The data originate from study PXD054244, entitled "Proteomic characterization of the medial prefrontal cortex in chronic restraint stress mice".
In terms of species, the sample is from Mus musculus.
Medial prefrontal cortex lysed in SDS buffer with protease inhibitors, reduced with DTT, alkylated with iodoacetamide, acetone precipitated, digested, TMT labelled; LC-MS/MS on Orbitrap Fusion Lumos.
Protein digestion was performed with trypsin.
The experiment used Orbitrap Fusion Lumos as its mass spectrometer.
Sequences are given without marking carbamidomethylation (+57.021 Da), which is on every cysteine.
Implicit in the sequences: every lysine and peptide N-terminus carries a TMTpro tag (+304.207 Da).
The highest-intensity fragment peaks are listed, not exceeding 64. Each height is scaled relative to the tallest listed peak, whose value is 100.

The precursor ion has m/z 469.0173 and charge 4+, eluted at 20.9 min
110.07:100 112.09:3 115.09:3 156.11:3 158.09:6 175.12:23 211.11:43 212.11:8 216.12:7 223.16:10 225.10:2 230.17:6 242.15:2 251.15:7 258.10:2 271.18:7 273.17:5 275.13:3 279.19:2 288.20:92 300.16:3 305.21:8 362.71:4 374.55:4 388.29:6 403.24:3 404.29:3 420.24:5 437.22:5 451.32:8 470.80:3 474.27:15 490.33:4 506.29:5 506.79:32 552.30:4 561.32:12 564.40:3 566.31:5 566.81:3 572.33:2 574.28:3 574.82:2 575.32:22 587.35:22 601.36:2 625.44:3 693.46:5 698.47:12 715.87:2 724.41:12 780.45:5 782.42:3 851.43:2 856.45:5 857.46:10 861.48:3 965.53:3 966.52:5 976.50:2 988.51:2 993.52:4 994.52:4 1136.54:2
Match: KCDHHIADLR
Reliability: confident
Elemental formula: C68[13C]14H135N21[15N]4O22S
Monoisotopic mass: 1872.0285 Da
Precursor error: +6.2 ppm
Share of listed intensity explained: 65%
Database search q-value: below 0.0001
Protein: Growth arrest-specific protein 7 (Gas7, Q60780)
Residues the ladder does not order: none
Peak labels: 110.07: Imm-H | 112.09: Imm-R-NH3 | 158.09: y1-NH3 | 175.12: y1 | 223.16: int HI-CO | 251.15: int HI | 271.18: y2-NH3 | 275.13: int HH | 288.20: y2 | 300.16: int IAD | 305.21: tag ion | 362.71: y6 2+ | 403.24: y3 | 437.22: int HIAD | 474.27: y4 | 506.79: b3 2+ | 566.31: b4-H2O 2+ | 566.81: b4-NH3 2+ | 575.32: b4 2+ | 587.35: y5 | 724.41: y6 | 861.48: y7 | 976.50: y8 | 1136.54: y9